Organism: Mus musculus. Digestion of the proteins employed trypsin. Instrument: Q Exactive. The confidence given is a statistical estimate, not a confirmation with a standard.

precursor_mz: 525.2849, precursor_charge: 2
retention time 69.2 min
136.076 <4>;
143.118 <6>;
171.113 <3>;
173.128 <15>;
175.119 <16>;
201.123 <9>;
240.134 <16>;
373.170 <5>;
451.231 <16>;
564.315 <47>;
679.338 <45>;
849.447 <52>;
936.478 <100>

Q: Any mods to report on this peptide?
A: No, none.

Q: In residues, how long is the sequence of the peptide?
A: It has 9 residues.

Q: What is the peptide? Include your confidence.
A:
#1 ISGLDIFER: firm

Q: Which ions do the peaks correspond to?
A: 175.119 y1, 451.231 y3, 564.315 y4, 679.338 y5, 849.447 y7, 936.478 y8, 201.123 b2, 240.134 b3-H2O, 173.128 a2, 143.118 int(GL-CO), 171.113 int(GL), 373.170 int(SGLD)

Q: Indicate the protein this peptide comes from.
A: Titin (Ttn, A2ASS6), residues 33116 to 33124.

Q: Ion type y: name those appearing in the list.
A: y1, y3, y4, y5, y7 and y8.

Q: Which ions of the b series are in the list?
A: b2.

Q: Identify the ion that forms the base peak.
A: The annotation at m/z 936.478 is y8, which stands for the last 8 residues (SGLDIFER), charge 1+.